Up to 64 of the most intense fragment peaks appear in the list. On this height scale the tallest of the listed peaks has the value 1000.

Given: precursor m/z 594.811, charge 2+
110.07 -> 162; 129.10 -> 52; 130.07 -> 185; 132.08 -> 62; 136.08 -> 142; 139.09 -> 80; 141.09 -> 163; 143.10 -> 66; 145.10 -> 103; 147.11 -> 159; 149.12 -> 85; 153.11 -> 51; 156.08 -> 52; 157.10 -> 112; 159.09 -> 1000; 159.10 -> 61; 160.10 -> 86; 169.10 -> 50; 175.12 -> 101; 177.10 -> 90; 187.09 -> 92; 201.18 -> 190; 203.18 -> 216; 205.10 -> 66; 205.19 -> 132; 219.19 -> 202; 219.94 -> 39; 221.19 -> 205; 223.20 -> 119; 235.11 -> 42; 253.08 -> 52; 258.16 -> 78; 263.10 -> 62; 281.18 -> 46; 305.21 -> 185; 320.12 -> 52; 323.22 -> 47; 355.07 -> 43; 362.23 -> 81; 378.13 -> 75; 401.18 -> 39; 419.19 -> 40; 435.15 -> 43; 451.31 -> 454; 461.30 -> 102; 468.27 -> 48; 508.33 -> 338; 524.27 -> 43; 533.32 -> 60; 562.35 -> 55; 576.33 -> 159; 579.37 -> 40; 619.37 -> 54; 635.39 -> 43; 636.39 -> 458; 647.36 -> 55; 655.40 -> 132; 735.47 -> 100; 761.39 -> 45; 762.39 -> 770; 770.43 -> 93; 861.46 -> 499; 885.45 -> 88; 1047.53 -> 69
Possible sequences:
#1 VGFDDFGK[iTRAQ8plex] - firm
Modified residues: an iTRAQ 8-plex tag on K8 | Theoretical neutral mass: 1187.6129 Da | Matched intensity: 19% | Taxon: Penaeus vannamei | Residues whose order the peaks leave open: V1-G2
Ions assigned:
| m/z | ion |
|---|---|
| 129.10 | a2 |
| 139.09 | b2-H2O |
| 157.10 | b2 |
| 305.21 | whole tag |
| 401.18 | b4-H2O |
| 419.19 | b4 |
| 451.31 | y1 |
| 508.33 | y2 |
| 655.40 | y3 |
| 770.43 | y4 |
| 885.45 | y5 |

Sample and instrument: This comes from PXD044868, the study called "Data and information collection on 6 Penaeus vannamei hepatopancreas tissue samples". The sample comes from Penaeus vannamei. The sample: material: hepatopancreas; treatment: white spot syndrome virus infection; time: 12 h post infection. Digestion enzyme: trypsin. Measured on Q Exactive HF.